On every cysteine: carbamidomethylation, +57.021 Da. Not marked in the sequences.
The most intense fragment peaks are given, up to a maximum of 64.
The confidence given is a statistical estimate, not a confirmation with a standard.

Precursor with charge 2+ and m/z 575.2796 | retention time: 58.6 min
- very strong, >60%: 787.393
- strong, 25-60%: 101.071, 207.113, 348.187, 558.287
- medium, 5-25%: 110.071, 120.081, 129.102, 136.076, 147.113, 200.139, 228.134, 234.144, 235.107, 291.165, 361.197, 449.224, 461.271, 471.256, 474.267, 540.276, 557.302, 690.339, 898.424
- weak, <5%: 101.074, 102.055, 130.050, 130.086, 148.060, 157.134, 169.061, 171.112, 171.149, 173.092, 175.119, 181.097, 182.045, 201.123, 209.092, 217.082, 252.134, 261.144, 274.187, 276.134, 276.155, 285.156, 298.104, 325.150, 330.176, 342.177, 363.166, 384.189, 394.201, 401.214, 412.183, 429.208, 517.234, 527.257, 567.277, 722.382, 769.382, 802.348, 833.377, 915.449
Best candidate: SFQPDTGRIE - 99%
Modified residues: none; Molecular formula: C49H76N14O18; Mass error: -1.4 ppm; Intensity explained: 60%; Cleavages seen: 6 of 9; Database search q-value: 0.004; Organism: Homo sapiens; Precursor neutral mass: 1148.545 Da; Residues whose order the peaks leave open: S1-F2, D5-T6, G7-R8
Labelled peaks:
mz,ion
101.071,Q immonium
102.055,E immonium
120.081,F immonium
130.050,y1-H2O
148.060,y1
207.113,a2
217.082,int DT
235.107,b2
261.144,y2
276.134,int FQ
363.166,b3
394.201,y7^2+
449.224,y8-H2O^2+
474.267,y4
527.257,int PDTGR
557.302,y5-H2O
558.287,y5-NH3
690.339,y6
769.382,y7-H2O
787.393,y7
898.424,y8-NH3
915.449,y8

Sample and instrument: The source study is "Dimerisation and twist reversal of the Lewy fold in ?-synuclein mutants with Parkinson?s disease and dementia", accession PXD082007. Organism of origin: Homo sapiens. Sample details: material: brain; extract: sarkosyl-insoluble fraction; clinical group: Parkinson's disease; method: label-free LC-MS/MS, Q Exactive Plus. Peptides were generated by digestion with trypsin. Frag. method: HCD.